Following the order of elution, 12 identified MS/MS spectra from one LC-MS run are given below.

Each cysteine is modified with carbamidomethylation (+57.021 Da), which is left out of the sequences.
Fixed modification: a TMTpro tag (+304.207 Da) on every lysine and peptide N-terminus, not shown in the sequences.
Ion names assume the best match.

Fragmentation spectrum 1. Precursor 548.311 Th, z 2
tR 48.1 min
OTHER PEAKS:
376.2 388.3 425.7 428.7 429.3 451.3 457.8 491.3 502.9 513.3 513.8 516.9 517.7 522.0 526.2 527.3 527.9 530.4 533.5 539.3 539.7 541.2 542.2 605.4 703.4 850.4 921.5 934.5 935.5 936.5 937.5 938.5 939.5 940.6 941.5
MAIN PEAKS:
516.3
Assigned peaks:
605.4,y5
491.3,b2
539.3,prec-H2O^2
Candidate: ADIVM(ox)AR
Confidence: highly likely
Runners-up: nothing close

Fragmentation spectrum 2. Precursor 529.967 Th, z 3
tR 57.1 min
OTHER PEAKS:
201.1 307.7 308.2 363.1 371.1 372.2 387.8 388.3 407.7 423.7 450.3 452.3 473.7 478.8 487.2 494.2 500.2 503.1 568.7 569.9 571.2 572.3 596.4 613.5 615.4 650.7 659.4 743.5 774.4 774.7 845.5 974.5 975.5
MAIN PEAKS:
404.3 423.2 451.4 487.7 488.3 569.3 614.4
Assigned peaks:
451.4,y1
614.4,y2
307.7,y2^2
743.5,y3
372.2,y3^2
407.7,y4^2
404.3,b1
659.4,b4
774.4,b5
387.8,b5^2
845.5,b6
423.2,b6^2
974.5,b7
487.7,b7^2
569.3,b8^2
596.4,y2-H2O
478.8,b7-H2O^2
452.3,y1+i
615.4,y2+i
975.5,b7+i
Candidate: VPSADAEYK
Confidence: almost certain
Runners-up: nothing close

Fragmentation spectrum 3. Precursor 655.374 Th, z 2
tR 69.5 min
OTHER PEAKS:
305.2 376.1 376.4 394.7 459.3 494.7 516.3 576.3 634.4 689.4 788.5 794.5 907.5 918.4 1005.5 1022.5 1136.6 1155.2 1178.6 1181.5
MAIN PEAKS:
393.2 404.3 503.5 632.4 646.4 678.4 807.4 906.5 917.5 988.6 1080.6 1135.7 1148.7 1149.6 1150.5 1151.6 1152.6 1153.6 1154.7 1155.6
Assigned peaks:
393.2,y3
678.4,y6
807.4,y7
906.5,y8
404.3,b1
503.5,b2
632.4,b3
689.4,b4
788.5,b5
917.5,b6
988.6,b7
1135.7,b8
305.2,y2-NH3
376.4,a1
646.4,prec-H2O^2
907.5,y8+i
918.4,b6+i
1136.6,b8+i
Candidate: VVEGVEAFR
Confidence: almost certain
Runners-up: nothing close

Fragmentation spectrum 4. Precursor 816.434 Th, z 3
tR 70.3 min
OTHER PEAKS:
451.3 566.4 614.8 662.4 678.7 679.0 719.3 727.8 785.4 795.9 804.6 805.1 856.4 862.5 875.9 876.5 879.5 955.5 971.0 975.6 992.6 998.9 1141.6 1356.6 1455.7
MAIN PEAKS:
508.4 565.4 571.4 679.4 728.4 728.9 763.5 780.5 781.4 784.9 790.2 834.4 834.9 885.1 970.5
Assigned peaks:
451.3,y1
508.4,y2
565.4,y3
679.4,y4
780.5,y5
879.5,y6
992.6,y7
856.4,b5
955.5,b6
1141.6,b8
571.4,b8^2
614.8,b9^2
1356.6,b10
678.7,b10^2
1455.7,b11
728.4,b11^2
784.9,b12^2
834.4,b13^2
885.1,b14^2
970.5,b16^2
998.9,b17^2
662.4,y4-NH3
763.5,y5-NH3
862.5,y6-NH3
975.6,y7-NH3
719.3,b11-H2O^2
875.9,b14-H2O^2
566.4,y3+i
Candidate: DSGYEVDASQVLVTNGGK
Confidence: almost certain
Runners-up: nothing close

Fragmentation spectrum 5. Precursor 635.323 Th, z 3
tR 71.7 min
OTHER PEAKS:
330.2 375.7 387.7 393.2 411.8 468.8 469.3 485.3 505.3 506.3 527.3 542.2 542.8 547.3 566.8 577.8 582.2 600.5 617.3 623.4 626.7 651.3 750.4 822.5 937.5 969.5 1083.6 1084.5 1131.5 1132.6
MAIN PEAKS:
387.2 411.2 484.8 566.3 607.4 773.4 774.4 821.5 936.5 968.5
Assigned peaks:
547.3,y5
773.4,y7
387.2,y7^2
936.5,y8
468.8,y8^2
1083.6,y9
542.2,y9^2
577.8,y10^2
651.3,b3
750.4,b4
375.7,b4^2
821.5,b5
411.2,b5^2
968.5,b6
484.8,b6^2
1131.5,b7
566.3,b7^2
623.4,a3
774.4,y7+i
822.5,b5+i
937.5,y8+i
969.5,b6+i
1084.5,y9+i
1132.6,b7+i
Candidate: GECVAFYPEGTLTR
Confidence: highly likely
Runners-up: nothing close

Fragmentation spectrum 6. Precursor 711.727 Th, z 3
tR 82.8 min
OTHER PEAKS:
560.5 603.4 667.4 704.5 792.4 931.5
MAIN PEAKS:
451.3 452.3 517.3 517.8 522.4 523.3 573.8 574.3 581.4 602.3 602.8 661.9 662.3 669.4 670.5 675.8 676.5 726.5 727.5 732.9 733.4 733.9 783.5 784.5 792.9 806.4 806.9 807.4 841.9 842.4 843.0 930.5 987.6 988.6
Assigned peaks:
451.3,y1
522.4,y2
669.4,y3
726.5,y4
783.5,y5
930.5,y6
987.6,y7
517.3,b6^2
573.8,b7^2
602.8,b8^2
675.8,b9^2
704.5,b10^2
806.9,b12^2
841.9,b13^2
732.9,b11^2 or y11^2
523.3,y2+i
727.5,y4+i
784.5,y5+i
931.5,y6+i
Candidate: IDHYAEIGFGGFAK
Confidence: almost certain
Runners-up: nothing close

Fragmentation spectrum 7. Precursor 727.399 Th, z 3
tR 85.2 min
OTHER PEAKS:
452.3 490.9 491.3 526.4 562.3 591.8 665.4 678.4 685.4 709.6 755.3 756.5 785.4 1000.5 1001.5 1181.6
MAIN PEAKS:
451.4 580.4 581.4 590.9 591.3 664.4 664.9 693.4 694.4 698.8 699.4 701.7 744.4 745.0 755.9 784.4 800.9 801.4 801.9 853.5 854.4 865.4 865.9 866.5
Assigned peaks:
451.4,y1
580.4,y2
693.4,y3
853.5,y4
1000.5,y5
699.4,y9^2
784.4,b4
490.9,b6^2
526.4,b7^2
590.9,b8^2
664.4,b9^2
744.4,b10^2
801.4,b11^2
865.4,b12^2
562.3,y2-H2O
452.3,y1+i
581.4,y2+i
694.4,y3+i
785.4,b4+i
854.4,y4+i
Candidate: HVGWPVAEFCIEK
Confidence: almost certain
Runners-up: nothing close

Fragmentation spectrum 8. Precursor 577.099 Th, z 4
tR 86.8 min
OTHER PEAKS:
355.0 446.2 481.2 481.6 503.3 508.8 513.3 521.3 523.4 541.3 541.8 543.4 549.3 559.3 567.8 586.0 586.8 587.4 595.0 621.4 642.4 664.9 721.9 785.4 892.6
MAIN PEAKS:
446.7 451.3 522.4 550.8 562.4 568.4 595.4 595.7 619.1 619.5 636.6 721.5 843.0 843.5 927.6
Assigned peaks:
451.3,y1
522.4,y2
621.4,y3
567.8,y8^2
586.8,b8^2
636.6,b9^2
664.9,b10^2
721.5,b11^2
785.4,b12^2
843.0,b13^2
892.6,b14^2
543.4,b2-NH3
523.4,y2+i
Candidate: RVDEVLGVVGLQDVAK
Confidence: almost certain
Runners-up: nothing close

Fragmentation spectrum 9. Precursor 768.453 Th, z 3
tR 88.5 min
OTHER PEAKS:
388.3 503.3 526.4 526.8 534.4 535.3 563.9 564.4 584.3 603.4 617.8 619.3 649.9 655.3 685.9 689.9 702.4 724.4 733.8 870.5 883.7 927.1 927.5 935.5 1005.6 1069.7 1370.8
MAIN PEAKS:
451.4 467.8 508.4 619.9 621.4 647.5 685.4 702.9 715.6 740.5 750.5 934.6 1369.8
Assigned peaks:
451.4,y1
564.4,y2
621.4,y3
934.6,y6
467.8,y6^2
1005.6,y7
617.8,y10^2
715.6,b4
883.7,b6
1069.7,b8
563.9,b9^2
649.9,b11^2
1369.8,b12
685.4,b12^2
733.8,b13^2
870.5,b16^2
927.1,b17^2
603.4,y3-H2O
702.4,y12-NH3^2 or y12-H2O^2
935.5,y6+i
1370.8,b12+i
Candidate: IIALPASVGGDAPTDGLK
Confidence: highly likely
Runners-up: nothing close

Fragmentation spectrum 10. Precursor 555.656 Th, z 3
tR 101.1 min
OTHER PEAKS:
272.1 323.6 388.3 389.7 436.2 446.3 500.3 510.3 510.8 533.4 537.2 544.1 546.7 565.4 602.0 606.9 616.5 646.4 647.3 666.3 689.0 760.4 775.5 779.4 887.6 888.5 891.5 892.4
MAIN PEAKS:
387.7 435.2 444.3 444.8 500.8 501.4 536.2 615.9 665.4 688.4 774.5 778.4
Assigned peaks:
272.1,y2
435.2,y3
536.2,y4
665.4,y5
778.4,y6
389.7,y6^2
891.5,y7
446.3,y7^2
510.3,y8^2
533.4,b2
646.4,b3
774.5,b4
887.6,b5
444.3,b5^2
500.8,b6^2
565.4,b7^2
615.9,b8^2
647.3,y5-H2O
760.4,y6-H2O
606.9,b8-H2O^2
688.4,b9-H2O^2
436.2,y3+i
537.2,y4+i
666.3,y5+i
775.5,b4+i
779.4,y6+i
888.5,b5+i
892.4,y7+i
Candidate: DLLQILETYPR
Confidence: almost certain
Runners-up: nothing close

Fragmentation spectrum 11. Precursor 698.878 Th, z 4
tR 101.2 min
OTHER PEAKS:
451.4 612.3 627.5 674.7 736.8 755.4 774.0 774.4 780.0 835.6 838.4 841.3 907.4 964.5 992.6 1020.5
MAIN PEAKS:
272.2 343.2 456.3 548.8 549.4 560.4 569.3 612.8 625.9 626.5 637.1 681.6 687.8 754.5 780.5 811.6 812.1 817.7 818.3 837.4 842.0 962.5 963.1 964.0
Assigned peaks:
272.2,y2
343.2,y3
456.3,y4
569.3,y5
626.5,y6
754.5,y8
962.5,y10-H2O
964.0,y18^2 or b14^2
627.5,y6+i
Candidate: QYTLGQTSQEADWLIGAGLLAPR
Confidence: highly likely
Runners-up: nothing close

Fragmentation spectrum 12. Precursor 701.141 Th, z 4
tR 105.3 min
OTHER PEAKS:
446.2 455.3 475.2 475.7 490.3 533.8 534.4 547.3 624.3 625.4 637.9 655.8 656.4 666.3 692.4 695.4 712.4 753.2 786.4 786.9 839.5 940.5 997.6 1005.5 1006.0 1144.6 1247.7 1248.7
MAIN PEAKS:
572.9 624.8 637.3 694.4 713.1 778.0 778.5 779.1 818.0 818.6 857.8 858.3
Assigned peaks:
446.2,y4
547.3,y5
694.4,y6
1247.7,y11
624.3,y11^2
533.8,b4^2
655.8,b6^2
712.4,b7^2
778.0,b8^2
1005.5,b12^2
695.4,y6+i
Candidate: DVDKPFLMPIEDVFTITGR
Confidence: highly likely
Runners-up: nothing close

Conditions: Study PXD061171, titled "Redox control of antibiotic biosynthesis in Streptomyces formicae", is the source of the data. organism=Streptomyces formicae. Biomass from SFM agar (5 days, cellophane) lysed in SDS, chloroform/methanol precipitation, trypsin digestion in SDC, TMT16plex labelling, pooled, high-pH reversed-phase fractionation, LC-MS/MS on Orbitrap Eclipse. Sample conditions: material: whole-cell biomass; medium: SFM agar; time: 5 days growth. The proteins were cleaved with trypsin. The instrument in this experiment was Orbitrap Eclipse; ions were fragmented by CID. Fragments were measured at unit resolution, so match them within 0.5 m/z.